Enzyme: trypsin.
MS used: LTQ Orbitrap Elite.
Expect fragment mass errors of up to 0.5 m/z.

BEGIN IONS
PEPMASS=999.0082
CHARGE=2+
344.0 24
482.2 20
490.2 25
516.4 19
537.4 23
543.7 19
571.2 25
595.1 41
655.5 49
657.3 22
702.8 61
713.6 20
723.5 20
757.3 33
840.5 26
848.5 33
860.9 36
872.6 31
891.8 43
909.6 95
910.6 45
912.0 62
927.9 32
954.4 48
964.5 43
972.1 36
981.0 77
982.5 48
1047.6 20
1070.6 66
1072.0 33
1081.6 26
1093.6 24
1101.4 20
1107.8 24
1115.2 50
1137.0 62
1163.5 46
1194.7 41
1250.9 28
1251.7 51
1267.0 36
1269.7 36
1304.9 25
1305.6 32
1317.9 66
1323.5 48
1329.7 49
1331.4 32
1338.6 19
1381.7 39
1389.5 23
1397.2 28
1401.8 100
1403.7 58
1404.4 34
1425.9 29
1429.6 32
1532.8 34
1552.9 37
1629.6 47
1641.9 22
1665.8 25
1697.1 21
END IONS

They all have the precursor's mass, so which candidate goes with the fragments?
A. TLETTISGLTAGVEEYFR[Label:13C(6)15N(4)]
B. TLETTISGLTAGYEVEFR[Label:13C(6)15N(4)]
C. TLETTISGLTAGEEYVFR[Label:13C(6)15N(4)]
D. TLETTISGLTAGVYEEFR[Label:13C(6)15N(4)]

C, which is TLETTISGLTAGEEYVFR[Label:13C(6)15N(4)].

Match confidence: 99%
Marked peaks: 723.5 y5 | 909.6 y7 | 910.6 y7 isotope | 1081.6 y9 | 1194.7 y10 | 1251.7 y11 | 1338.6 y12 | 1403.7 b14 | 1552.9 y14 | 1665.8 b16